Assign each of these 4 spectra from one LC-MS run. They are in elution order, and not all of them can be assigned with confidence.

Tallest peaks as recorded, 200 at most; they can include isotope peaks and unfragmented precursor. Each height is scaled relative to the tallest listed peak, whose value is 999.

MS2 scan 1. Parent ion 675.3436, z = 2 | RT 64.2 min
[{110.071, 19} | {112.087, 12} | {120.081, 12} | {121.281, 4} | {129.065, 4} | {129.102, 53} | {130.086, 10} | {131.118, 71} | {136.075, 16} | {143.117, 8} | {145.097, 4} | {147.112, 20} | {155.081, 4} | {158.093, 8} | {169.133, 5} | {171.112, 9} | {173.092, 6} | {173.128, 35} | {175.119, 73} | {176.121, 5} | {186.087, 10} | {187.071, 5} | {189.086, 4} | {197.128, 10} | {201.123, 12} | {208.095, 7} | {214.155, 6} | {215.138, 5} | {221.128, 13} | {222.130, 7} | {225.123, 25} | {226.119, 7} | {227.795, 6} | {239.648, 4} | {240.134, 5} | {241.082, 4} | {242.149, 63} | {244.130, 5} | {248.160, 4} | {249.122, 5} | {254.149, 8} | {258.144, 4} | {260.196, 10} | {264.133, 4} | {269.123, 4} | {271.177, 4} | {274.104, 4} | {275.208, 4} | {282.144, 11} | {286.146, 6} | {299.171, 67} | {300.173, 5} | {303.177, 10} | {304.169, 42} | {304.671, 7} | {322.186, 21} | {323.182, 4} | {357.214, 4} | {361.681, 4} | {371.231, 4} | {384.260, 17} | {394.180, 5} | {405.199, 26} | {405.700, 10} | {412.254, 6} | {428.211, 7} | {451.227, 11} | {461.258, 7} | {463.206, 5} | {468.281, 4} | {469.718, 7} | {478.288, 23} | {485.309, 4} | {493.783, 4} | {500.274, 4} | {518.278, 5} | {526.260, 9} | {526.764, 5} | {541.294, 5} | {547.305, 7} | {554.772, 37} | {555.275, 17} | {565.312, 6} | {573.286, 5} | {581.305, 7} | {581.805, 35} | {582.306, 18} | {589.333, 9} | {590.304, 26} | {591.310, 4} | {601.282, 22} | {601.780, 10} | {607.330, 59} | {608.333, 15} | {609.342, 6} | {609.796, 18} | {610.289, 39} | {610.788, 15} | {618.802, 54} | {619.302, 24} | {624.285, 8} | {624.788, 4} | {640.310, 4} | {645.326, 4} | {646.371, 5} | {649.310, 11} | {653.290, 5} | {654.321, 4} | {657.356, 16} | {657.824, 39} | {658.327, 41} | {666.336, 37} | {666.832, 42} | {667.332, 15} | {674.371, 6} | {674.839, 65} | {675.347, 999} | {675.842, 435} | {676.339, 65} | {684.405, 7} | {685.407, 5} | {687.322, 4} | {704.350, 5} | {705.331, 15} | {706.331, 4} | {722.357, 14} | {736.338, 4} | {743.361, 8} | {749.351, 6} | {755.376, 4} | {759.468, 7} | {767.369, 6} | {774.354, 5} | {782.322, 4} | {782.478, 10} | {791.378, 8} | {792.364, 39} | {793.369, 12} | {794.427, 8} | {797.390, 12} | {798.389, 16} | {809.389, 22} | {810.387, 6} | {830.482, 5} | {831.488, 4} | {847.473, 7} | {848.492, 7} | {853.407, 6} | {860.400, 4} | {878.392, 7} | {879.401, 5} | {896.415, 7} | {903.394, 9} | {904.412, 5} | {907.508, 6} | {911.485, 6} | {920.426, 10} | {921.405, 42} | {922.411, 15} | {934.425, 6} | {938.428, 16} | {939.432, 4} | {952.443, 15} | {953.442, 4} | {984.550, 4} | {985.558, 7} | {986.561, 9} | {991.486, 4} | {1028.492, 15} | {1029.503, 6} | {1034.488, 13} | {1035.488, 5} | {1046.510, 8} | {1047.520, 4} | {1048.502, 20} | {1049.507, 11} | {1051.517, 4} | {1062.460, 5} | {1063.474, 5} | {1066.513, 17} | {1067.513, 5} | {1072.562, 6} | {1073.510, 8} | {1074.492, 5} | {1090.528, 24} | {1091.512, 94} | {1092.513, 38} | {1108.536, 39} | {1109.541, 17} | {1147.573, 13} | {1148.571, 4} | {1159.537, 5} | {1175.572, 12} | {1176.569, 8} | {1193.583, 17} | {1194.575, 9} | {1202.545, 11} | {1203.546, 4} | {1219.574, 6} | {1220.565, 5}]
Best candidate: LQGLESDERFR (prob. 0.99)
Matched peaks: 112.09 -> imm. R-NH3 | 120.08 -> imm. F | 143.12 -> internal-GL-CO | 158.09 -> y1-NH3 | 171.11 -> internal-GL | 175.12 -> y1 | 176.12 -> y1 13C | 186.09 -> internal-QG | 214.16 -> a2 | 225.12 -> b2-NH3 | 242.15 -> b2 | 271.18 -> a3 | 282.14 -> b3-NH3 | 299.17 -> b3 | 300.17 -> b3 13C | 322.19 -> y2 | 361.68 -> y5++ | 384.26 -> a4 | 405.20 -> y6++ | 405.70 -> y6++ 13C | 412.25 -> b4 | 428.21 -> internal-QGLE | 461.26 -> y3-NH3 | 469.72 -> y7++ | 478.29 -> y3 | 526.26 -> y8++ | 526.76 -> y8++ 13C | 541.29 -> b5 | 554.77 -> y9++ | 555.28 -> y9++ 13C | 590.30 -> y4-NH3 | 591.31 -> y4-NH3 13C | 607.33 -> y4 | 608.33 -> y4 13C | 609.34 -> y4 13C2 | 609.80 -> y10-H2O++ | 610.29 -> y10-NH3++ | 610.79 -> y10-NH3++ 13C | 618.80 -> y10++ | 619.30 -> y10++ 13C | 666.34 -> parent-H2O++ | 666.83 -> parent-NH3++ | 667.33 -> parent-NH3++ 13C | 675.35 -> parent++ | 675.84 -> parent++ 13C | 676.34 -> parent++ 13C2 | 704.35 -> y5-H2O | 705.33 -> y5-NH3 | 706.33 -> y5-NH3 13C | 722.36 -> y5 | 743.36 -> b7 | 791.38 -> y6-H2O | 792.36 -> y6-NH3 | 793.37 -> y6-NH3 13C | 809.39 -> y6 | 810.39 -> y6 13C | 920.43 -> y7-H2O | 921.41 -> y7-NH3 | 922.41 -> y7-NH3 13C | 938.43 -> y7 | 939.43 -> y7 13C | 1028.49 -> b9 | 1029.50 -> b9 13C | 1034.49 -> y8-NH3 | 1035.49 -> y8-NH3 13C | 1051.52 -> y8 | 1090.53 -> y9-H2O | 1091.51 -> y9-NH3 | 1092.51 -> y9-NH3 13C | 1108.54 -> y9 | 1109.54 -> y9 13C | 1147.57 -> a10 | 1148.57 -> a10 13C | 1175.57 -> b10 | 1176.57 -> b10 13C | 1219.57 -> y10-NH3

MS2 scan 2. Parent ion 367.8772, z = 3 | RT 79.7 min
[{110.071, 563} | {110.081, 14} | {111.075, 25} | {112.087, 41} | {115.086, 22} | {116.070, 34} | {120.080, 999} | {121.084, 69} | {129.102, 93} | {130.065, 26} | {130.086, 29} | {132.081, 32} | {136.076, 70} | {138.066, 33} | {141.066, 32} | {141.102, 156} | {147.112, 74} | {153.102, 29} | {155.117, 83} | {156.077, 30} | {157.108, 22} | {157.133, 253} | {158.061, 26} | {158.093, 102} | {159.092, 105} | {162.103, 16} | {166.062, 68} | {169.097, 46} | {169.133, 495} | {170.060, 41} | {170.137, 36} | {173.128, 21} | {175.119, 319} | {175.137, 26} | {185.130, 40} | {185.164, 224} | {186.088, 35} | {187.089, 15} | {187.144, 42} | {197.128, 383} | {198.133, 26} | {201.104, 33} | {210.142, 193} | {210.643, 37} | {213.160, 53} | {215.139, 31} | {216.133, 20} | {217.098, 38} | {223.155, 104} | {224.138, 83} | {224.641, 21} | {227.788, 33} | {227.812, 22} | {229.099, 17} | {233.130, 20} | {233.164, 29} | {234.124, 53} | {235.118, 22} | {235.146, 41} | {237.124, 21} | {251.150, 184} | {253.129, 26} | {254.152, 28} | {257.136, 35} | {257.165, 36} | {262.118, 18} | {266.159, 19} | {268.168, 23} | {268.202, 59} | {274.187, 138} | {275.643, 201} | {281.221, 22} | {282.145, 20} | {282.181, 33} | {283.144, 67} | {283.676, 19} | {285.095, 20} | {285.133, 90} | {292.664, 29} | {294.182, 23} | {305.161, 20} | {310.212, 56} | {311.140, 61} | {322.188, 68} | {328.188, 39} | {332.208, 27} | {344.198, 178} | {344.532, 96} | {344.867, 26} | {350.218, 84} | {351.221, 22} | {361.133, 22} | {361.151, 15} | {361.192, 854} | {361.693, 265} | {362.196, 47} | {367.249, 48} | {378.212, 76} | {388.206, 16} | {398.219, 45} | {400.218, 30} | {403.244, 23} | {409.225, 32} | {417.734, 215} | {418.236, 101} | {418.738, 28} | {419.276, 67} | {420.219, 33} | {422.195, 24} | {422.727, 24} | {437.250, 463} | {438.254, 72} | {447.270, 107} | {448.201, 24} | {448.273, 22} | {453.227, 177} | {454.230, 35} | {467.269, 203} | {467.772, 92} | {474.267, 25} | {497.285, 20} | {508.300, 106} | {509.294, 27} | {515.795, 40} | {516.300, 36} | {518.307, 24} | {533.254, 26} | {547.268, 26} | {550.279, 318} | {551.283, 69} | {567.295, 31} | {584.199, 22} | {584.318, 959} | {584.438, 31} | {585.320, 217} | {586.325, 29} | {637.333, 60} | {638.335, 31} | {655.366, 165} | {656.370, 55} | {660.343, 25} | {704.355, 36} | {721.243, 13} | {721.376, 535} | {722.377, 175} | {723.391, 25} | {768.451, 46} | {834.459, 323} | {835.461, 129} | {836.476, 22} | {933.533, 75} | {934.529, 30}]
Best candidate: APVLHFYVR (prob. 0.99)
Matched peaks: 110.07 -> imm. H | 111.08 -> imm. H 13C | 112.09 -> imm. R-NH3 | 120.08 -> imm. F | 121.08 -> imm. F 13C | 136.08 -> imm. Y | 141.10 -> a2 | 157.11 -> y1-H2O | 158.09 -> y1-NH3 | 169.10 -> b2 | 169.13 -> internal-PV-CO | 170.14 -> internal-PV-CO 13C | 175.12 -> y1 | 185.16 -> internal-VL-CO | 197.13 -> internal-PV | 198.13 -> internal-PV 13C | 213.16 -> internal-VL | 223.16 -> internal-LH-CO | 251.15 -> internal-LH | 268.17 -> b3 | 274.19 -> y2 | 283.14 -> internal-FY-CO | 285.13 -> internal-HF | 292.66 -> y4++ | 310.21 -> internal-PVL | 311.14 -> internal-FY | 344.20 -> y8+++ | 344.53 -> y8+++ 13C | 344.87 -> y8+++ 13C2 | 350.22 -> internal-VLH | 351.22 -> internal-VLH 13C | 361.19 -> y5++ | 361.69 -> y5++ 13C | 362.20 -> y5++ 13C2 | 398.22 -> internal-LHF | 409.23 -> y6-NH3++ | 417.73 -> y6++ | 418.24 -> y6++ 13C | 418.74 -> y6++ 13C2 | 437.25 -> y3 | 438.25 -> y3 13C | 447.27 -> internal-PVLH | 448.20 -> internal-HFY | 448.27 -> internal-PVLH 13C | 467.27 -> y7++ | 467.77 -> y7++ 13C | 497.29 -> internal-VLHF | 515.80 -> y8++ | 516.30 -> y8++ 13C | 518.31 -> b5 | 547.27 -> internal-HFYV | 567.30 -> y4-NH3 | 584.32 -> y4 | 585.32 -> y4 13C | 586.33 -> y4 13C2 | 704.36 -> y5-NH3 | 721.38 -> y5 | 722.38 -> y5 13C | 834.46 -> y6 | 835.46 -> y6 13C | 933.53 -> y7 | 934.53 -> y7 13C

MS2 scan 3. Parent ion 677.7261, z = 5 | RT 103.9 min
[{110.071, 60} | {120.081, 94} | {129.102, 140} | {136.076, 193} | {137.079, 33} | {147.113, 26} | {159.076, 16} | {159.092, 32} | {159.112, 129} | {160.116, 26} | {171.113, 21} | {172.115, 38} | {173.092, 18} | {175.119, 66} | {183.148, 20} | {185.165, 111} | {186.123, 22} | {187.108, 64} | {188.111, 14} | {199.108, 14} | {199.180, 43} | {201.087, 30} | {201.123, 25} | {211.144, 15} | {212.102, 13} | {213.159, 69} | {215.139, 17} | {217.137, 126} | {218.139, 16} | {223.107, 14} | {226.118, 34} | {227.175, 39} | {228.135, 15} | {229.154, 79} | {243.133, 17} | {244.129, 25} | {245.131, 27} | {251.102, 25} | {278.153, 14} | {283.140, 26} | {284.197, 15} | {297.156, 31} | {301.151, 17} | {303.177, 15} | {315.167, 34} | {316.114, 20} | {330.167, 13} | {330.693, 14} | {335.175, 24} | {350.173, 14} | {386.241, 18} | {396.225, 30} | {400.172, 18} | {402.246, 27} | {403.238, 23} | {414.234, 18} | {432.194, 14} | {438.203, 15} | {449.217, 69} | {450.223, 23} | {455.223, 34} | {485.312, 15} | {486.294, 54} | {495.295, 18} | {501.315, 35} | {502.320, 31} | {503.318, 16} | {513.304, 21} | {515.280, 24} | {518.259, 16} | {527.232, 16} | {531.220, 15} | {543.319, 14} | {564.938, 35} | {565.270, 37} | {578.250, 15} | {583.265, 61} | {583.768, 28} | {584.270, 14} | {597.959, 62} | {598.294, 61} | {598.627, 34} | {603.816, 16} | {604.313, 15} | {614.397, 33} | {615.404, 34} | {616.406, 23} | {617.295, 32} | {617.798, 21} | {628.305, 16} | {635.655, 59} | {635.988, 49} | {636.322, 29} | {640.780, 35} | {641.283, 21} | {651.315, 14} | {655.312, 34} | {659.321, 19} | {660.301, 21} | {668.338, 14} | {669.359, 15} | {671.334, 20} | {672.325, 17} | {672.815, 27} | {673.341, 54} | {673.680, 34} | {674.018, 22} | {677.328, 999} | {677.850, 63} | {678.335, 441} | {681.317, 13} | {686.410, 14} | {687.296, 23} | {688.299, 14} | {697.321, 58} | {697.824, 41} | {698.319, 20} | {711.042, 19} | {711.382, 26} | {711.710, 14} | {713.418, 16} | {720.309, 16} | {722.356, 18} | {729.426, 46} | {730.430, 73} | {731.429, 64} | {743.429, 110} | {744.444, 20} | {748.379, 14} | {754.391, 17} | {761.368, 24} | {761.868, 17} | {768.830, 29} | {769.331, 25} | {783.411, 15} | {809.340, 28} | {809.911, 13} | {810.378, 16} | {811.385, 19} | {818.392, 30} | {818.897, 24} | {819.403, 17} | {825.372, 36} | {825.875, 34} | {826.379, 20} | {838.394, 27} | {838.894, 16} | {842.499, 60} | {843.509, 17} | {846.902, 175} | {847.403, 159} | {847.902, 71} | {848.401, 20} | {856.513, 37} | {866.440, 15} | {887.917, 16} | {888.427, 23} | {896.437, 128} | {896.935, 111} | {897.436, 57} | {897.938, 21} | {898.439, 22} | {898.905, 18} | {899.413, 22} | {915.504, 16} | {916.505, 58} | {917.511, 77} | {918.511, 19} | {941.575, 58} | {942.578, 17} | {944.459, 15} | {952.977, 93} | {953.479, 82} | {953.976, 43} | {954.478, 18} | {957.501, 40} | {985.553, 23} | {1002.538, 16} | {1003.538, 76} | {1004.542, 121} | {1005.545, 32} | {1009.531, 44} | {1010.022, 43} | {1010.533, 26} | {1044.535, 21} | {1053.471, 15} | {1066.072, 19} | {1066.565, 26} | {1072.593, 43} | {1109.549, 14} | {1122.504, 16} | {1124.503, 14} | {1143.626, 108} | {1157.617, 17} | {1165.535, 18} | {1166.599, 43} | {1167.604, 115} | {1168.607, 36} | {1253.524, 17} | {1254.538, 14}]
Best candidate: IPPDC[+57.0215]TTELNHHAYLFLQSTFDKHDLDR as its M+1 isotope (prob. 0.45)
Matched peaks: 110.07 -> imm. H | 120.08 -> imm. F | 136.08 -> imm. Y | 137.08 -> imm. Y 13C | 175.12 -> y1 | 183.15 -> a2 | 211.14 -> b2 | 403.24 -> y3 | 518.26 -> y4 | 583.27 -> b5 | 584.27 -> b5 13C | 617.30 -> y10++ | 617.80 -> y10++ 13C | 655.31 -> y5 | 672.33 -> y11-H2O++ | 672.82 -> y11-NH3++ | 681.32 -> y11++ | 748.38 -> y18+++ | 783.41 -> y6 | 825.37 -> b14++ | 825.88 -> b14++ 13C | 826.38 -> b14++ 13C2 | 1044.54 -> y17-H2O++ | 1124.50 -> b10-NH3

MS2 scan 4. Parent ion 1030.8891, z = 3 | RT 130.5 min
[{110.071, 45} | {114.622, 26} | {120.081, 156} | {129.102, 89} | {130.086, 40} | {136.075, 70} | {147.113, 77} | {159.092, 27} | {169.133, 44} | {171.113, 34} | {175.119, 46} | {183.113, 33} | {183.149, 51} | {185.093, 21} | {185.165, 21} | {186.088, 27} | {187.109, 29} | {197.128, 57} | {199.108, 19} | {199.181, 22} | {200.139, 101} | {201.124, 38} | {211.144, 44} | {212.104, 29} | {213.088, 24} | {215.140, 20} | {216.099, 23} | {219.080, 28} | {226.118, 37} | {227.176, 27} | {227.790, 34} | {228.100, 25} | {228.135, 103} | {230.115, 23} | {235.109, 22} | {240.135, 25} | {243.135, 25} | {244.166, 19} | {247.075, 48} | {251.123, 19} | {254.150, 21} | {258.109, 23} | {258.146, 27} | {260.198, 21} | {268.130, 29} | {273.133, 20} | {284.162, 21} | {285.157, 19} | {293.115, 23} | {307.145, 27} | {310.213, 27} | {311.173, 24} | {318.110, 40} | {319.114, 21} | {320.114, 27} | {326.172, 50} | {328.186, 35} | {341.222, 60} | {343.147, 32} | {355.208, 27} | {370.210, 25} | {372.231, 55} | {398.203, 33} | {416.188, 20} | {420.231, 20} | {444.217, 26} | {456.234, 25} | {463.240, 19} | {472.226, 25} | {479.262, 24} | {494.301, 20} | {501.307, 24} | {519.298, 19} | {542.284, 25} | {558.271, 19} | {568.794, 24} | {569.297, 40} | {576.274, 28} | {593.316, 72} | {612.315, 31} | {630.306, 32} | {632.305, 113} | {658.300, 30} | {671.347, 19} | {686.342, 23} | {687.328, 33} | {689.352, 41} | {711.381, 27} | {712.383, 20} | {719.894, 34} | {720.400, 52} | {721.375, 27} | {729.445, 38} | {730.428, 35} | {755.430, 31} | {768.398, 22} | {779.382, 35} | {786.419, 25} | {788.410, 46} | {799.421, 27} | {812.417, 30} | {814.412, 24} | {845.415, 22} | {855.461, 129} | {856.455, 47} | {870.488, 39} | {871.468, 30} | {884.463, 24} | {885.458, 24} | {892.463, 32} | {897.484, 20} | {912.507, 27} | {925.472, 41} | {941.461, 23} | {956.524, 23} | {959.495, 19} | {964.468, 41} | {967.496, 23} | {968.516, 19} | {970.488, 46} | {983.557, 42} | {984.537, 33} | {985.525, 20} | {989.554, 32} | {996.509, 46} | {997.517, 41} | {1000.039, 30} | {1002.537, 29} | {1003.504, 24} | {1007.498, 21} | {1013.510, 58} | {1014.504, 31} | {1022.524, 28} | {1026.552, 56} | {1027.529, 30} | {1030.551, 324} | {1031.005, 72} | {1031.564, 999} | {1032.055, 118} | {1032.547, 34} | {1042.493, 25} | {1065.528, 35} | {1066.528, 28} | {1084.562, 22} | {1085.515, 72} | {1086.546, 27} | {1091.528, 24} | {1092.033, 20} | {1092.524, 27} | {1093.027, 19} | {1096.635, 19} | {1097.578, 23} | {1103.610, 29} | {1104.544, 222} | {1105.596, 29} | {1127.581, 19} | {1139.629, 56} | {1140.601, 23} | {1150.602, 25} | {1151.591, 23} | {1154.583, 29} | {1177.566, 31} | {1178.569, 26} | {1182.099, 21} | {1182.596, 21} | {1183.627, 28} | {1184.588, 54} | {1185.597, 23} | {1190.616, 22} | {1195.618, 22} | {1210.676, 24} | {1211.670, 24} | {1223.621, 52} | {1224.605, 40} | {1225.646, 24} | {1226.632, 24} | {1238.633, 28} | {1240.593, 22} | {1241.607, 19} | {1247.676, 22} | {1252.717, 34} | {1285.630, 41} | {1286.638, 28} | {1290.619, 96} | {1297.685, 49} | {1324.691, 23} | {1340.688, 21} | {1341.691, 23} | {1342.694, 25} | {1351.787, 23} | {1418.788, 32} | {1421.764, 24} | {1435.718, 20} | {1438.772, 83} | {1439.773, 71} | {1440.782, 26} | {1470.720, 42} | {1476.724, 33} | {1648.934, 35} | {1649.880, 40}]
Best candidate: VPLPGTSC[+57.0215]LASASVTPLPMNLLDSLTVHAK as its M+1 isotope (prob. 0.90)
Matched peaks: 110.07 -> imm. H | 129.10 -> y1-H2O | 130.09 -> y1-NH3 | 147.11 -> y1 | 169.13 -> a2 | 197.13 -> b2 | 200.14 -> y2-H2O | 201.12 -> y2-NH3 | 310.21 -> b3 | 355.21 -> y3 | 711.38 -> y13-NH3++ | 719.89 -> y13++ | 720.40 -> y13++ 13C | 755.43 -> y7 | 897.48 -> a9 | 925.47 -> b9 | 968.52 -> y18++ | 983.56 -> y9 | 996.51 -> b10 | 997.52 -> b10 13C | 1030.55 -> parent+++ | 1065.53 -> b11-H2O | 1066.53 -> b11-H2O 13C | 1096.64 -> y10 | 1139.63 -> y22++ | 1154.58 -> b12 | 1210.68 -> y11 | 1211.67 -> y11 13C | 1223.62 -> b13-H2O | 1324.69 -> y12-NH3 | 1340.69 -> b14 | 1341.69 -> b14 13C | 1342.69 -> b14 13C2 | 1421.76 -> y13-NH3 | 1438.77 -> y13 | 1439.77 -> y13 13C | 1440.78 -> y13 13C2 | 1648.93 -> y15

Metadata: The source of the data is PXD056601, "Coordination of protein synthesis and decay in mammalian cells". Origin (species): Mus musculus. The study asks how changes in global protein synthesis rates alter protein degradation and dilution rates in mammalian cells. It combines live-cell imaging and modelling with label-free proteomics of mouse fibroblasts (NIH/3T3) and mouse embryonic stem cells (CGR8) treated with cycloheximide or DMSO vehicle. The peptides result from digestion with trypsin. MS2 spectra: HCD, acquired on Orbitrap Exploris 480.